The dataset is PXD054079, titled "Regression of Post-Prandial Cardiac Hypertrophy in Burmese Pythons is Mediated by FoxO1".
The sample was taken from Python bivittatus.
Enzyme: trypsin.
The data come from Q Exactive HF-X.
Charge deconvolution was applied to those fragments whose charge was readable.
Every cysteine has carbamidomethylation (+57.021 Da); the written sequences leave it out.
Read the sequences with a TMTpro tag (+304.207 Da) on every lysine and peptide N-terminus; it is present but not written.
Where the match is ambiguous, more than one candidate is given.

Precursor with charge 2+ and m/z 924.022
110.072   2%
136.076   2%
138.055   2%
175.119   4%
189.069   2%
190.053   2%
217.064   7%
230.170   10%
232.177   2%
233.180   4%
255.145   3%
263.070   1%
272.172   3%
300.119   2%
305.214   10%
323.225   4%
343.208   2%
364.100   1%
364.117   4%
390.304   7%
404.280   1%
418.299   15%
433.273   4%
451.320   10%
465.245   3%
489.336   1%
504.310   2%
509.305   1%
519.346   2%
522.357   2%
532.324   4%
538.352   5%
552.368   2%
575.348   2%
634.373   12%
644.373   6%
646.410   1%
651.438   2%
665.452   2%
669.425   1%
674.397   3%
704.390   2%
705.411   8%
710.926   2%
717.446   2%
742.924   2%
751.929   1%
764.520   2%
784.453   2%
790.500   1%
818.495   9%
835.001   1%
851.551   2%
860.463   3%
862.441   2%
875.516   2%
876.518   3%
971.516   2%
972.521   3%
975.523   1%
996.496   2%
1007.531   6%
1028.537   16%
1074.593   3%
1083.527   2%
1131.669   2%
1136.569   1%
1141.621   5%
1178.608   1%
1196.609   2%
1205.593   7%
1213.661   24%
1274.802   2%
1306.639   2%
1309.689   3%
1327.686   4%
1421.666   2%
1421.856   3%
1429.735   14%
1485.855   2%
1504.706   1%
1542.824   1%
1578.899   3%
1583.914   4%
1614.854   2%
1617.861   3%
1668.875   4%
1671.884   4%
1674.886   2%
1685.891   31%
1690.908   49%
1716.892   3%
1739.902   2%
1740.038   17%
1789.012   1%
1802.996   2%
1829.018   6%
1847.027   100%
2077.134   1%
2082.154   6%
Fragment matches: 136.076 imm(Y); 305.214 cleaved tag; 433.273 b1; 451.320 y1; 504.310 b2; 538.352 y2; 575.348 b3; 651.438 y3; 704.390 b4; 764.520 y4; 851.551 y5; 996.496 b6; 1083.527 b7; 1178.608 b8-H2O; 1196.609 b8; 1309.689 b9
Possible sequences:
1. QAAEYESLISK (90%)
Modifications: only the fixed ones
Monoisotopic mass: 1846.0333 Da
Bonds covered: 9 of 10
Residues the ladder does not order: Y5-E6
Probable co-eluting peptide: ITDAIGPTETSIAPR [z=2] - 175.119 y1; 272.172 y2; 343.208 y3; 519.346 b2; 634.373 b3; 644.373 y6; 705.411 b4; 818.495 b5; 875.516 b6; 971.516 y9; 1028.537 y10; 1141.621 y11; 1327.686 y13